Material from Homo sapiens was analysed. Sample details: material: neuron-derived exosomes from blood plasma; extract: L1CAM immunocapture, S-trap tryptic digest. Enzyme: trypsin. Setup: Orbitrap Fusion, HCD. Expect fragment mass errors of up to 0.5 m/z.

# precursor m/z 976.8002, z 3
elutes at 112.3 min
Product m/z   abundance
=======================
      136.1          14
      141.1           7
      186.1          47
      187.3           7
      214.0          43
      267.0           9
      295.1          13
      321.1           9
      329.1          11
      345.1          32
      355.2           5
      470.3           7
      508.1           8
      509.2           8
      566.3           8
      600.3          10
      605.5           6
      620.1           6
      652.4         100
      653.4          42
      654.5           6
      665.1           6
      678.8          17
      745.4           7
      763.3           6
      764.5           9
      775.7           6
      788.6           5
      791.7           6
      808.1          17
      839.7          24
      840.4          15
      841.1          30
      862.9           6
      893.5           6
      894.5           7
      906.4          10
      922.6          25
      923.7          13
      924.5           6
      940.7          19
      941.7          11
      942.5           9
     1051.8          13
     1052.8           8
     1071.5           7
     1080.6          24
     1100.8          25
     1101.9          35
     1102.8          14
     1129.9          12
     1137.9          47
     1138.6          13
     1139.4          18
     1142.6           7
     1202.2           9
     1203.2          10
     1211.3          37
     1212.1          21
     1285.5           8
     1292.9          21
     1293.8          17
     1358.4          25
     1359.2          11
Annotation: 652.4 [y6], 1285.5 [y11], 893.5 [y16 2+], 1051.8 [y19 2+ +N[Deamidated]SD], 1080.6 [y20 2+ +G], 1137.9 [y21 2+ +N], 1211.3 [y22 2+ +F], 1358.4 [y24 2+ +MY], 214.0 [b2 +NV], 508.1 [b4 +MY], 1138.6 [y10-H2O], 1071.5 [y20-H2O 2+], 1202.2 [y22-H2O 2+], 1129.9 [b20-H2O 2+], 186.1 [a2], 345.1 [y3 or b3], 808.1 [y22 3+ or b7-H2O], 1139.4 [b20 2+ or y10-NH3], 1292.9 [y23 2+ or b23 2+], 136.1 [immonium Y], 653.4 [y6 13C]
Sequences that fit:
#1 NVMYFNGN[Deamidated]SDASTIKENQFDPPIVAR (35%)
#2 NVMYFN[Deamidated]GNSDASTIKENQFDPPIVAR (25%)
#3 NVMYFNGNSDASTIKEN[Deamidated]QFDPPIVAR (10%)
#4 NVMYFNGNSDASTIKENQ[Deamidated]FDPPIVAR (5%)
Positional isomers that this scan does not fully resolve.